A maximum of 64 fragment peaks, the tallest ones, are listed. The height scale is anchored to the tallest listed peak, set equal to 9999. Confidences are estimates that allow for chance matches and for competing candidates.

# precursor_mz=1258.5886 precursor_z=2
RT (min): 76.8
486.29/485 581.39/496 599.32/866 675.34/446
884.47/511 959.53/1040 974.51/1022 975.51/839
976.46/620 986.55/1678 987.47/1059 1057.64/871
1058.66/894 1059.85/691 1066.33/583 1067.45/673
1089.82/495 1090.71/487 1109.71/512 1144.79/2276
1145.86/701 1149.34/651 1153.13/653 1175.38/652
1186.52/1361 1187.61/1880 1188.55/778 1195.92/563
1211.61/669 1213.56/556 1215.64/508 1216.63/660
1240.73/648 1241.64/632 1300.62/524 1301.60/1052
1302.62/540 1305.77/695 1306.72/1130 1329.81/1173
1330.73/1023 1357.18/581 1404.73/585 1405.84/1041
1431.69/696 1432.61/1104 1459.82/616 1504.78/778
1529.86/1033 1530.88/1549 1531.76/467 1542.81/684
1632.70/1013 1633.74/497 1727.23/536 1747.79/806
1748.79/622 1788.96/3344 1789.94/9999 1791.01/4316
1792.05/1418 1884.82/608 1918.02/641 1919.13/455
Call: ANIVAYHDSIMN[+0.9840]PDYNVEFFR, 0.70; else ANIVAYHDSIMNPDYN[+0.9840]VEFFR, 0.15; else something else, 0.15
Source protein: SUMO-activating enzyme subunit 2 (UBA2, Q9UBT2); Measured neutral mass: 2515.163 Da
Peak labels for the first candidate:
581.39,y4-NH3
599.32,b11-H2O^2+
884.47,b8
974.51,y7
1067.45,b10-NH3
1109.71,y18^2+
1186.52,y9
1187.61,a11
1215.64,b11
1301.60,y10
1432.61,y11
1542.81,b14
1632.70,y13
1633.74,y13 M+1
1747.79,y14
1748.79,y14 M+1
1884.82,y15

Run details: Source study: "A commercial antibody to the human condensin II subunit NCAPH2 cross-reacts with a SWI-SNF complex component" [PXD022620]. The sample material stems from Homo sapiens. The sample: extract: on-bead tryptic digest of immunoprecipitate; method: Orbitrap Fusion Lumos, 50 cm C18 column. The digesting enzyme was trypsin. Fragmentation | CID. Fragments were measured at unit resolution, so match them within 0.5 m/z.